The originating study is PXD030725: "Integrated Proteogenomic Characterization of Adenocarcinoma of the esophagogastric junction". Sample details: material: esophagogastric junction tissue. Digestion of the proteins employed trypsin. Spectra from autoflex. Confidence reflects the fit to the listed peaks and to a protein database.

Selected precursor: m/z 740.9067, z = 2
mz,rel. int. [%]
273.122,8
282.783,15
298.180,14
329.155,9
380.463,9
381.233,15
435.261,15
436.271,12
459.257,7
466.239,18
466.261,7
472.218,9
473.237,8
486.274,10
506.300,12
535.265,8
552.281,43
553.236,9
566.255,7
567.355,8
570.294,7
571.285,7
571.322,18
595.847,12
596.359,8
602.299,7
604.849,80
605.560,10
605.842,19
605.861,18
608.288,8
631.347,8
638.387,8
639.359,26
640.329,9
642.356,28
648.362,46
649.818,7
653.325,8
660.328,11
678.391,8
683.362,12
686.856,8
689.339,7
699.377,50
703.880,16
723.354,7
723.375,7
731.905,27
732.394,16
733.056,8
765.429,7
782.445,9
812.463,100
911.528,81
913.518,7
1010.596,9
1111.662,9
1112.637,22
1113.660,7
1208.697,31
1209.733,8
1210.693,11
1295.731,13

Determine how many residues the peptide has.
Residues: 15.

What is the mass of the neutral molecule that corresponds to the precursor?
Subtract 1.00728 from the m/z and multiply the result by 2: 1479.799 Da.

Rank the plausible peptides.
- GQSPTVVLGAHSLSK (prob. 99%)

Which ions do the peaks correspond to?
812.463: y8, 911.528: y9, 604.849: y12(2+), 699.377: y7, 648.362: y13(2+), 552.281: b6-18, 1208.697: y12, 642.356: y6, 731.905: prec-18(2+), 639.359: y13-18(2+), 571.322: y5, 732.394: prec-17(2+), 703.880: y14-17(2+), 1295.731: y13, 595.847: y12-18(2+), 782.445: b8, 1010.596: y10, 1111.662: y11, 273.122: b3, 570.294: b6, 765.429: b8-17